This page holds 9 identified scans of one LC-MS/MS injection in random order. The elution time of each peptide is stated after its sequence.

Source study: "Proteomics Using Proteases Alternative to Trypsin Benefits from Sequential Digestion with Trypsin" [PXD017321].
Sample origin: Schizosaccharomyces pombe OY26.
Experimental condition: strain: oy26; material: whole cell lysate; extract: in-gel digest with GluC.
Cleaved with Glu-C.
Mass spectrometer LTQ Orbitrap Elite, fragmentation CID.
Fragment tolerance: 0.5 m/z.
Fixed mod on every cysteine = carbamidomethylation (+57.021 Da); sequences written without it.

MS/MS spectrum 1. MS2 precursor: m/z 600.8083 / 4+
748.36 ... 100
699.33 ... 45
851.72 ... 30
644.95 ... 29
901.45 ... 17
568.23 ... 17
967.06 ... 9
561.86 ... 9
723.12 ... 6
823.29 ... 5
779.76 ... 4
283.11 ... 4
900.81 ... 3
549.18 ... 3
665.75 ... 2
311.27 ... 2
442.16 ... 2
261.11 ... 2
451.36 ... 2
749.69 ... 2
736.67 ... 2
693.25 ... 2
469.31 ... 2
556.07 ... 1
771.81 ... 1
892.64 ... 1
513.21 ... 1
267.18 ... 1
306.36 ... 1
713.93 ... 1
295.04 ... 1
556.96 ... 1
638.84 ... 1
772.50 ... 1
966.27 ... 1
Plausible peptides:
1. SAFYMVGSIDDAVKKAEKIAQE: 99%
Fragment ions: 442.16 y4-H2O, 549.18 y15+++, 568.23 y16+++, 644.95 y18+++, 665.75 y12++, 699.33 b6, 723.12 y13++, 748.36 y20+++, 779.76 y14++, 823.29 y15++, 851.72 y16++, 901.45 y17++
RT: 106.1 min

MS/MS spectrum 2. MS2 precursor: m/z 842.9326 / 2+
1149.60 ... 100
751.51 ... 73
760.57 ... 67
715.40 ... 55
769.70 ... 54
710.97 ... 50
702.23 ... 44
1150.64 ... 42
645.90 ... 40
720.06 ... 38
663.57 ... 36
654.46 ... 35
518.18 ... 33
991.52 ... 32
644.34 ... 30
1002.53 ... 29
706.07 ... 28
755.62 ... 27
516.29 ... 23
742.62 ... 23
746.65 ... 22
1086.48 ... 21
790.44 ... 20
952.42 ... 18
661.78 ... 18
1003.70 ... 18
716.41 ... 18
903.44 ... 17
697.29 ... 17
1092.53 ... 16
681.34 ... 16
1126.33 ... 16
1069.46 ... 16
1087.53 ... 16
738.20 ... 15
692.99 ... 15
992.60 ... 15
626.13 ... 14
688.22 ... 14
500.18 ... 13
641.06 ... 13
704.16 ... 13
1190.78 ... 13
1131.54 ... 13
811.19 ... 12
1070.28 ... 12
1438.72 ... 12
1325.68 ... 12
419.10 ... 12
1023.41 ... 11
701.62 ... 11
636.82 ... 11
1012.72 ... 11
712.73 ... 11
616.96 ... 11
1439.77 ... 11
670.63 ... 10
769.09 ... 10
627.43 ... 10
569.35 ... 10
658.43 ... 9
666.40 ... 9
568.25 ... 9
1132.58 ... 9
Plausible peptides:
1. STM(ox)TVGTYLAQRLVE: 99%
Fragment ions: 419.10 b4-H2O, 516.29 y4, 518.18 b5-H2O, 644.34 y5, 663.57 b12++, 715.40 y6, 716.41 y6 isotope, 720.06 b13++, 952.42 b9-H2O, 991.52 y8, 992.60 y8 isotope, 1023.41 b10-H2O, 1092.53 y9, 1149.60 y10, 1150.64 y10 isotope, 1325.68 b12, 1438.72 b13, 1439.77 b13 isotope
RT: 90.1 min

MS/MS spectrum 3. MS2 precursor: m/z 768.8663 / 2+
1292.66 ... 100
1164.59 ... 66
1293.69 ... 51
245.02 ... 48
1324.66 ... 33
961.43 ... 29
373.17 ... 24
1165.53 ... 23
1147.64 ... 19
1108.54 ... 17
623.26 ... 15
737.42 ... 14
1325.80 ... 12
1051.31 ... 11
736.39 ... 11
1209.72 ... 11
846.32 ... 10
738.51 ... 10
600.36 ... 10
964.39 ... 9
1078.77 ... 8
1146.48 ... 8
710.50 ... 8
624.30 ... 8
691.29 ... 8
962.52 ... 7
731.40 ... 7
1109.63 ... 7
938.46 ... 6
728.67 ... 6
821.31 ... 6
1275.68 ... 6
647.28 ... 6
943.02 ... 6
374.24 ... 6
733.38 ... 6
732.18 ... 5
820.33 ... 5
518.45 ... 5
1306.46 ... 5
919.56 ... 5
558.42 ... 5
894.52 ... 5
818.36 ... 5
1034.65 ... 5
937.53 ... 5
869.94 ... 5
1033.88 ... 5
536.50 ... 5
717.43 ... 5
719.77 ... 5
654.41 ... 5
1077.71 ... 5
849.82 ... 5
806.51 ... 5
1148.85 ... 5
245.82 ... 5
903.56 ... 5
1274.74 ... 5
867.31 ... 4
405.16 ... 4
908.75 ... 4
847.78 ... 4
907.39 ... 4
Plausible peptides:
1. VIDTFDDMNLKPE: 99%
Fragment ions: 245.02 y2, 373.17 y3, 374.24 y3 isotope, 558.42 b5-H2O, 600.36 y5, 691.29 b6, 731.40 y6, 806.51 b7, 846.32 y7, 937.53 b8, 961.43 y8, 962.52 y8 isotope, 1051.31 b9, 1108.54 y9, 1109.63 y9 isotope, 1146.48 b10-H2O, 1147.64 b10-NH3, 1164.59 b10, 1165.53 b10 isotope, 1209.72 y10, 1274.74 b11-H2O, 1275.68 b11-NH3, 1292.66 b11, 1293.69 b11 isotope, 1306.46 y11-H2O, 1324.66 y11, 1325.80 y11 isotope
RT: 91.0 min

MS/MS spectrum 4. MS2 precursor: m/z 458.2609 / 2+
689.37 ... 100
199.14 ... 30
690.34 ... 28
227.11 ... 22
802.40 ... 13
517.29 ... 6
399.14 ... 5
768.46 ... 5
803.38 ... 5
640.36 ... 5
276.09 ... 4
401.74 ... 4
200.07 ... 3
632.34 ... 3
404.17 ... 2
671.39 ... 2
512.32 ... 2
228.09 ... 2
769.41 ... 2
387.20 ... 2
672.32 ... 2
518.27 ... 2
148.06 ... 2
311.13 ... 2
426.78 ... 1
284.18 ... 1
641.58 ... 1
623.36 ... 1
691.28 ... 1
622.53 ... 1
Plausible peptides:
1. ILGDLQKE: 99%
Fragment ions: 148.06 y1, 199.14 a2, 227.11 b2, 276.09 y2, 284.18 b3, 399.14 b4, 401.74 y7++, 404.17 y3, 512.32 b5, 517.29 y4, 518.27 y4 isotope, 632.34 y5, 640.36 b6, 671.39 y6-H2O, 689.37 y6, 690.34 y6 isotope, 768.46 b7, 769.41 b7 isotope, 802.40 y7, 803.38 y7 isotope
RT: 59.2 min

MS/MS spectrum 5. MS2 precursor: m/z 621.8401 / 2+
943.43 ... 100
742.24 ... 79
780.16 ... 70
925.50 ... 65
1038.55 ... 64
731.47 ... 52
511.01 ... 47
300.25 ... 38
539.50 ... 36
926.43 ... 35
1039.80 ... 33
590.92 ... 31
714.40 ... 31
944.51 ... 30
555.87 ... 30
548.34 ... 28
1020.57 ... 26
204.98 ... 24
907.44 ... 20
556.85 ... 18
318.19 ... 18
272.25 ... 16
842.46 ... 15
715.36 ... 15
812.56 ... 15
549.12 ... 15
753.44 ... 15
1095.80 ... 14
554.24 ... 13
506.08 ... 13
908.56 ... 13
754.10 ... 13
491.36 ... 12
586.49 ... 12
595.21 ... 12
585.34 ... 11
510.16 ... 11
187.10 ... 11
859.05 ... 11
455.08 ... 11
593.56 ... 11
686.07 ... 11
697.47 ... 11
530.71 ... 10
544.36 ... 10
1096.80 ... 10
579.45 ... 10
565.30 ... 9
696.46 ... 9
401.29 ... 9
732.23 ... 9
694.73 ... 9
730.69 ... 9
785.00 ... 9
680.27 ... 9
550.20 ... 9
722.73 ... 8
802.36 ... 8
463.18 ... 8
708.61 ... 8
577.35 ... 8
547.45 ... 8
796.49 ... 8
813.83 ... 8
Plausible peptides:
1. LWTKPDALLGE: 99%
Fragment ions: 187.10 y2-H2O, 204.98 y2, 272.25 a2, 300.25 b2, 318.19 y3, 401.29 b3, 548.34 b10++, 565.30 y10++, 714.40 y7, 715.36 y7 isotope, 812.56 b7, 842.46 y8, 907.44 b8-H2O, 908.56 b8-H2O isotope, 925.50 b8, 926.43 b8 isotope, 943.43 y9, 944.51 y9 isotope, 1020.57 b9-H2O, 1038.55 b9
RT: 91.3 min

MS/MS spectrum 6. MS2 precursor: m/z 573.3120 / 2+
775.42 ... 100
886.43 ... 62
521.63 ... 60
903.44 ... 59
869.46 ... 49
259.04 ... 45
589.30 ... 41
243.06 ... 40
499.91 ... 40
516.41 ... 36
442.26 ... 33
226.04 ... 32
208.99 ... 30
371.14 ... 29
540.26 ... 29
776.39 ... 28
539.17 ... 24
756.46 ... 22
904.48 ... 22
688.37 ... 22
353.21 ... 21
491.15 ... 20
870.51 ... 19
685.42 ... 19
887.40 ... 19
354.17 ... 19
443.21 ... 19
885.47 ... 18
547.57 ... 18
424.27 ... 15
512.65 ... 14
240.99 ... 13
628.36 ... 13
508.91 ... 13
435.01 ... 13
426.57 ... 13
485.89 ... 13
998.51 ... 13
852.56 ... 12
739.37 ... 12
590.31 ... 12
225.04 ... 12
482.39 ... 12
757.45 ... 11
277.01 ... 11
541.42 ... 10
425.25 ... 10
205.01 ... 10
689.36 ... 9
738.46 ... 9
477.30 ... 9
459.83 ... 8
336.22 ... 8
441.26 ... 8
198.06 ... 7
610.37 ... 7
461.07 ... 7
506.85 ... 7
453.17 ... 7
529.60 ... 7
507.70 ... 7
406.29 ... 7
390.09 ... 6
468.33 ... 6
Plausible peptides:
1. NKQSVKALEE: 99%
Fragment ions: 225.04 b2-H2O, 226.04 b2-NH3, 243.06 b2, 259.04 y2-H2O, 277.01 y2, 353.21 b3-H2O, 371.14 b3, 390.09 y3, 441.26 b4-NH3, 499.91 b9++, 516.41 y9++, 540.26 b5-NH3, 541.42 b5-NH3 isotope, 589.30 y5, 590.31 y5 isotope, 685.42 b6, 688.37 y6, 689.36 y6 isotope, 738.46 b7-H2O, 739.37 b7-NH3, 756.46 b7, 757.45 b7 isotope, 775.42 y7, 776.39 y7 isotope, 852.56 b8-NH3, 869.46 b8, 870.51 b8 isotope, 885.47 y8-H2O, 886.43 y8-NH3, 887.40 y8-NH3 isotope, 903.44 y8, 904.48 y8 isotope, 998.51 b9
RT: 35.5 min

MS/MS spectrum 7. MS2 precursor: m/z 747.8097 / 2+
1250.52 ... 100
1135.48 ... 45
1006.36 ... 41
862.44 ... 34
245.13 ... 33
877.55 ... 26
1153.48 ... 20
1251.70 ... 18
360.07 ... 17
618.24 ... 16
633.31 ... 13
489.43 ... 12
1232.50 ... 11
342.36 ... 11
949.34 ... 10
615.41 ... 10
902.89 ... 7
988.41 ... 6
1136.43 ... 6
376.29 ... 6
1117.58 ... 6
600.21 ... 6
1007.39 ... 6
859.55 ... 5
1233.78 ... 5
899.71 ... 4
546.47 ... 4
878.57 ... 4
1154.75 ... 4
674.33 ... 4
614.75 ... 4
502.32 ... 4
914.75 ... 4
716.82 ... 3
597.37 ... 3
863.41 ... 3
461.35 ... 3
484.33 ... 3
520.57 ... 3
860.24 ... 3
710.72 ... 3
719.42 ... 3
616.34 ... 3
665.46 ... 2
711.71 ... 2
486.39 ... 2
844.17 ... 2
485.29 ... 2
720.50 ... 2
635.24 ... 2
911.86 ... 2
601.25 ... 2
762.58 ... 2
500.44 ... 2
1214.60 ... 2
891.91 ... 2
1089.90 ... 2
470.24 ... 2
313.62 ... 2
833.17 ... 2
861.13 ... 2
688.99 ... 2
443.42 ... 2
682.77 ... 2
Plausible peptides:
1. IDLFGSDEEEDPE: 99%
Fragment ions: 245.13 y2, 342.36 b3, 360.07 y3, 461.35 a4, 489.43 b4, 600.21 y5-H2O, 615.41 b6-H2O, 616.34 b6-H2O isotope, 618.24 y5, 633.31 b6, 859.55 b8-H2O, 862.44 y7, 863.41 y7 isotope, 877.55 b8, 878.57 b8 isotope, 949.34 y8, 1006.36 y9, 1007.39 y9 isotope, 1117.58 b10-H2O, 1135.48 b10, 1136.43 b10 isotope, 1153.48 y10, 1232.50 b11-H2O, 1250.52 b11, 1251.70 b11 isotope
RT: 108.3 min

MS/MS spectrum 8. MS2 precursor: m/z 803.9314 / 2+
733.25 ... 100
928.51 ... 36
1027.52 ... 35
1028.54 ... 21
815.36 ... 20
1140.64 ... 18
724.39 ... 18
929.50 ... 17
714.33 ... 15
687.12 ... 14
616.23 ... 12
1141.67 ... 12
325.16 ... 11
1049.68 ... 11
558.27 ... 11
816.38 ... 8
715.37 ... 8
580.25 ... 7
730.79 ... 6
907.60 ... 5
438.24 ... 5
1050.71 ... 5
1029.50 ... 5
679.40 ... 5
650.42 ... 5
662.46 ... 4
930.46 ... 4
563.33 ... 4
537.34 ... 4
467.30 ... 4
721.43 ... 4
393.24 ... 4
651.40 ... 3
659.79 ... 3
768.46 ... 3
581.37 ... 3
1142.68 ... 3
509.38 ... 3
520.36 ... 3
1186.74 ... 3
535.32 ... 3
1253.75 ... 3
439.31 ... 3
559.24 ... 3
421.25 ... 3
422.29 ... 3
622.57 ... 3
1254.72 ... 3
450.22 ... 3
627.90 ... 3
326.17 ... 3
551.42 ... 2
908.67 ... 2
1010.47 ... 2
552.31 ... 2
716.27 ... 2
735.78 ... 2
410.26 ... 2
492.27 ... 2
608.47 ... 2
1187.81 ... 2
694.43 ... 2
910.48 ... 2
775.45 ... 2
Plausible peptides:
1. AAPNLLVLTRHGESE: 99%
Fragment ions: 421.25 y4, 450.22 b5-NH3, 467.30 b5, 558.27 y5, 559.24 y5 isotope, 563.33 b6-NH3, 662.46 b7-NH3, 679.40 b7, 687.12 b13++, 714.33 y6, 715.37 y6 isotope, 733.25 y13++, 768.46 y14++, 775.45 b8-NH3, 815.36 y7, 816.38 y7 isotope, 910.48 y8-H2O, 928.51 y8, 929.50 y8 isotope, 1010.47 y9-NH3, 1027.52 y9, 1028.54 y9 isotope, 1049.68 b10, 1050.71 b10 isotope, 1140.64 y10, 1141.67 y10 isotope, 1186.74 b11, 1187.81 b11 isotope, 1253.75 y11, 1254.72 y11 isotope
RT: 72.4 min

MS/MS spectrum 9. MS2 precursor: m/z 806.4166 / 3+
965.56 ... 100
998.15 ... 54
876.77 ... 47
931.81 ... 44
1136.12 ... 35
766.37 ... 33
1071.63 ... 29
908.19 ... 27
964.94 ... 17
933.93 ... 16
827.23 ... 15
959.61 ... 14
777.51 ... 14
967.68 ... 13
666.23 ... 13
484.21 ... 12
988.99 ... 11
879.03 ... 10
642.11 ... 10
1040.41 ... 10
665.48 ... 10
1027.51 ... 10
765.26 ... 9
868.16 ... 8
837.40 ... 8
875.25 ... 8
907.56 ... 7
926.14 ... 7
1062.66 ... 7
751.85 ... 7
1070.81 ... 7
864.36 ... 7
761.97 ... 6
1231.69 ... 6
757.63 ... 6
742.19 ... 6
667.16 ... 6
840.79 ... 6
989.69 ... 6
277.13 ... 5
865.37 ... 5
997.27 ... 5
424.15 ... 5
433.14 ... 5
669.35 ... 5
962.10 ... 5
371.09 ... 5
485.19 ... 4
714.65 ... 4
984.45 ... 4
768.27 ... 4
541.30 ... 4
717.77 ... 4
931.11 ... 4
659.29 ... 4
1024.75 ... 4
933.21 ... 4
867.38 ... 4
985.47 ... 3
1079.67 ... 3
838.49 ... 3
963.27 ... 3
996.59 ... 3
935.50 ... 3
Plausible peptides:
1. (ac)-SLQIGKPAPDFKGTAVVNGAFEE: 99%
Fragment ions: 277.13 y2, 371.09 b3, 424.15 y3, 484.21 b4, 485.19 b4 isotope, 541.30 b5, 665.48 b20+++, 666.23 y6, 667.16 y6 isotope, 669.35 b6, 765.26 y7, 766.37 b7, 777.51 b15++, 827.23 b16++, 837.40 b8, 838.49 b8 isotope, 864.36 y8, 876.77 b17++, 933.93 b18++, 935.50 y9, 962.10 b19++, 967.68 y19++, 988.99 b20-NH3++ or b20-H2O++
RT: 102.2 min